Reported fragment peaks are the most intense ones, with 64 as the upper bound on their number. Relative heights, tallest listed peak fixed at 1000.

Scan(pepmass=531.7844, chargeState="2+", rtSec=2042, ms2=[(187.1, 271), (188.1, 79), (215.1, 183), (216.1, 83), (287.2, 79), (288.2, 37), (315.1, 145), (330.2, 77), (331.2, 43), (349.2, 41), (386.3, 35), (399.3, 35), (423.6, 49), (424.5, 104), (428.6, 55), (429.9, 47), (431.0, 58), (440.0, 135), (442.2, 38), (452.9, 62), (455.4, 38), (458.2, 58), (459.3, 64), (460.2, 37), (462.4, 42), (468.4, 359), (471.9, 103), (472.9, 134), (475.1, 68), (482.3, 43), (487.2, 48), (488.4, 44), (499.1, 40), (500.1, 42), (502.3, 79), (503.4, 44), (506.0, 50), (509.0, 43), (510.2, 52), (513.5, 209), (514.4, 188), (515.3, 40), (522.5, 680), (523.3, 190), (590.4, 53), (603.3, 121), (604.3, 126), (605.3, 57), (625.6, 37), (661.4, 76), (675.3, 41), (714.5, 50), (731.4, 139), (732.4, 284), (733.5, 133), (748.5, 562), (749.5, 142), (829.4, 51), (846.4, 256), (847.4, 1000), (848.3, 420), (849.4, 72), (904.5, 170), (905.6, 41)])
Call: SAGVSAQLMAK
Chance of being right: 0.99
Formula: C44H79N13O15S; Intensity explained: 46%; Bonds covered: 7 of 10; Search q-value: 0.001; Observed mass: 1061.554 Da
Peaks accounted for:
m/z 287.2: a4
m/z 315.1: b4
m/z 349.2: y3
m/z 424.5: y8++
m/z 462.4: y4
m/z 522.5: precursor-H2O++
m/z 590.4: y5
m/z 661.4: y6
m/z 714.5: b8
m/z 731.4: y7-NH3
m/z 748.5: y7
m/z 749.5: y7 isotope
m/z 829.4: y8-H2O
m/z 847.4: y8
m/z 848.3: y8 isotope
m/z 904.5: y9
m/z 905.6: y9 isotope

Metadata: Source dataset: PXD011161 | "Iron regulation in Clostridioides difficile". Taxonomy: Clostridioides difficile 050-P50-2011. Sample conditions: material: cells (cytoplasmic proteome); genotype: wild type; treatment: low iron; dose: 0.2 µM iron; time: exponential growth phase; medium: Clostridium difficile minimal medium (CDMM). Digestion: trypsin. Mass spectrometer: LTQ Orbitrap Elite. Fragmentation method: CID. Expect fragment mass errors of up to 0.5 m/z.